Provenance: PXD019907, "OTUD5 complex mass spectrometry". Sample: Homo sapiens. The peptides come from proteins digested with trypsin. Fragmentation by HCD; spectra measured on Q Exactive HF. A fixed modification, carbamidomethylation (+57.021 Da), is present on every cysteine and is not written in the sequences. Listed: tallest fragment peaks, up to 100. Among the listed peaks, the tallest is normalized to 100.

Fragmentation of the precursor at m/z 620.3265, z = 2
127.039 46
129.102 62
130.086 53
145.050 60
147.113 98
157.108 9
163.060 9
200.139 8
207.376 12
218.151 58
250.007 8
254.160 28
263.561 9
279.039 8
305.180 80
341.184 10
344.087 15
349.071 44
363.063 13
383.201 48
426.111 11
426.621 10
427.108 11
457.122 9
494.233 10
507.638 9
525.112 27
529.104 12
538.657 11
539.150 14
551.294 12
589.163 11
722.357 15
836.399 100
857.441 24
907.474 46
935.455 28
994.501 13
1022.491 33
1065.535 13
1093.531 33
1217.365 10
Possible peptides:
* RPEPAGGGNVSAK	0.99
Modified residues: none
Elemental formula: C51H86N18O18
Bond coverage: 8 of 12
Protein match: Uncharacterized protein C1orf122 (C1orf122, Q6ZSJ8)
Location: 72-84
Organism: Homo sapiens
Precursor neutral mass: 1238.638 Da
Fragment matches: 147.113 y1; 218.151 y2; 305.180 y3; 857.441 y10; 254.160 b2; 383.201 b3; 551.294 b5; 722.357 b8; 836.399 b9; 935.455 b10; 1022.491 b11; 1093.531 b12; 129.102 y1-H2O; 130.086 y1-NH3; 200.139 y2-H2O; 1065.535 y12-H2O; 907.474 a10; 994.501 a11